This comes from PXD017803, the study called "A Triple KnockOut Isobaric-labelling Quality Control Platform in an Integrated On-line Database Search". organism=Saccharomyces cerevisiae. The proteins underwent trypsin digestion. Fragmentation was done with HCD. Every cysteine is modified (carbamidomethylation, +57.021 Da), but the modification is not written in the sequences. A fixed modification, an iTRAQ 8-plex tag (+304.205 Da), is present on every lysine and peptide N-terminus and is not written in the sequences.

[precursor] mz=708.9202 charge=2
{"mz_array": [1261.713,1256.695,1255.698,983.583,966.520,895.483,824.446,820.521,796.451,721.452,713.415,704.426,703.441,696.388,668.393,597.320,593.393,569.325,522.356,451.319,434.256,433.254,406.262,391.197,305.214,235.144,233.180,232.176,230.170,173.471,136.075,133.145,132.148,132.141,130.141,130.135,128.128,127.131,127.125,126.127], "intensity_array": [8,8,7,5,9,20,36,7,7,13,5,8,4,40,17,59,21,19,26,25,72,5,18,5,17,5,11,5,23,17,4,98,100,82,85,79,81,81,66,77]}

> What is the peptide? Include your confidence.
EYVQAAK
Confidence: 99%
Not ruled out: none close

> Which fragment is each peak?
434.26 is b1; 597.32 is b2; 696.39 is b3; 824.45 is b4; 522.36 is y2; 451.32 is y1; 593.39 is y3; 895.48 is b5; 569.33 is a2; 406.26 is a1; 305.21 is tag ion; 668.39 is a3; 721.45 is y4; 966.52 is b6; 704.43 is y4-NH3; 820.52 is y5; 796.45 is a4; 391.20 is internal-YVQ; 983.58 is y6; 703.44 is y4-H2O; 136.08 is Y immonium

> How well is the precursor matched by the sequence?
Referenced to the computed m/z of 708.9190, the error is +1.7 ppm.

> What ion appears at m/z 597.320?
m/z 597.320: b2, the first 2 residues (EY), charge 1+.